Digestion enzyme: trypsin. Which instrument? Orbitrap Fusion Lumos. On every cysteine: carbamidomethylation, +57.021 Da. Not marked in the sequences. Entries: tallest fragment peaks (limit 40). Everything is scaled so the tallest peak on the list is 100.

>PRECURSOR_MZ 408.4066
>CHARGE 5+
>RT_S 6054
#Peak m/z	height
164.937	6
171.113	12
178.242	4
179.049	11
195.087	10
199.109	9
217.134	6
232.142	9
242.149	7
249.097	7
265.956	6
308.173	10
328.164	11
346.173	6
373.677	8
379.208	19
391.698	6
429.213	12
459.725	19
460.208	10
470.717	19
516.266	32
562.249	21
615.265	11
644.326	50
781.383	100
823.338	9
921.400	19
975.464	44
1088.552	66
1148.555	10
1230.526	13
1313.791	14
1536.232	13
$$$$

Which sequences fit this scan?
TPFTDAFGLLGHHQHFGR
Certainty: 99%

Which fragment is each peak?
a2	171.113
internal GH	195.087
b2	199.109
y2	232.142
internal LGH	308.173
b3-H2O	328.164
b3	346.173
y3	379.208
b4-H2O	429.213
y7++	459.725
internal GHHQ	460.208
y4	516.266
b5	562.249
y5	644.326
y6	781.383
y8	975.464
y9	1088.552

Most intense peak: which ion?
The peak at m/z 781.383 is assigned to y6, which represents the last 6 residues (HQHFGR), charge 1+.